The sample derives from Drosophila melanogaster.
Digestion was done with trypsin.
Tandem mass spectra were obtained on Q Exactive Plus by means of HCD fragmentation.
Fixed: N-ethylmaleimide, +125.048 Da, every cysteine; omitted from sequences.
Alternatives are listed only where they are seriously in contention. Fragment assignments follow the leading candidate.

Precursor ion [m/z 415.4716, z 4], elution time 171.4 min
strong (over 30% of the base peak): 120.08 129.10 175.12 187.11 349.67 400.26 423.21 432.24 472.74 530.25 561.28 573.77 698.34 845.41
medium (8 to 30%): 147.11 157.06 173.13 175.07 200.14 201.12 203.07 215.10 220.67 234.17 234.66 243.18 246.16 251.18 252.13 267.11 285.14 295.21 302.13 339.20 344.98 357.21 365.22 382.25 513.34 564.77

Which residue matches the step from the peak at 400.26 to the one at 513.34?
It works out to 113.08, which fits leucine or isoleucine (L/I) (residue mass 113.08).

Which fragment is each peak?
120.08  immonium F
173.13  internal-LS-28
175.07  internal-SD-28
175.12  y1
187.11  internal-DV-28
200.14  b2
201.12  internal-LS
203.07  internal-SD
215.10  internal-DV
246.16  y2
267.11  internal-HE
285.14  internal-FH
295.21  b3-18
302.13  internal-SDV
349.67  y5(2+)
382.25  b4-18
400.26  b4
423.21  y6(2+)
432.24  y3
472.74  y7(2+)
513.34  b5
530.25  y8(2+)
561.28  y4
564.77  y9-18(2+)
573.77  y9(2+)
698.34  y5
845.41  y6

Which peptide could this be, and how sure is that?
{"AKLSISDVFHEWAR": "very high, 99%"}